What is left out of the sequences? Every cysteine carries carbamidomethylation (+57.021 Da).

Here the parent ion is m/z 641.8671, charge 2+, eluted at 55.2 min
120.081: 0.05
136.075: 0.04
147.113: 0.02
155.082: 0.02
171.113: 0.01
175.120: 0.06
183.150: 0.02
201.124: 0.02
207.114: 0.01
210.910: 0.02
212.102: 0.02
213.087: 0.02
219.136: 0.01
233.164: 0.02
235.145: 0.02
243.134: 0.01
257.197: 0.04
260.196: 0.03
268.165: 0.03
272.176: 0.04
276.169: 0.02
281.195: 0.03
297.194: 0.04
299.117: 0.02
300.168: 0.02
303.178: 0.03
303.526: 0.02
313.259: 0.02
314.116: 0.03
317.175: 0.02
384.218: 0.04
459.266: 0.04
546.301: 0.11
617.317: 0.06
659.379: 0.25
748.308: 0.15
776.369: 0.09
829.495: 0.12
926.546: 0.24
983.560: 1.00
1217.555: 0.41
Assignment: LWGPGLISGVQR [firm]
PTMs: none | Backbone bonds with an ion: 8 of 11 | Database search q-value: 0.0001 | Protein: Rubisco LSMT substrate-binding domain-containing protein (CHLRE_09g388500v5, A0A2K3DDP1) | Location: 566-577 | Taxon: Chlamydomonas reinhardtii | Precursor neutral mass: 1281.720 Da | Order taken from the database: L1-W2, G5-L6, G9-V10
Ions assigned: 155.08 [int(GP)], 171.11 [int(GL)], 175.12 [y1], 201.12 [int(IS)], 212.10 [int(GPG)], 268.17 [int(PGL)], 272.18 [a2], 300.17 [b2], 303.18 [y2], 459.27 [y4], 546.30 [y5], 659.38 [y6], 829.50 [y8], 926.55 [y9], 983.56 [y10]

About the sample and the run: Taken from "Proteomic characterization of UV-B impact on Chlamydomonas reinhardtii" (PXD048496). This sample is of Chlamydomonas reinhardtii origin. Experimental condition: material: cells, membrane-enriched pellet; treatment: control (UV-B blocked); time: 16 h; medium: High Salt Medium. Cleaved with trypsin. Acquisition instrument: Q Exactive HF.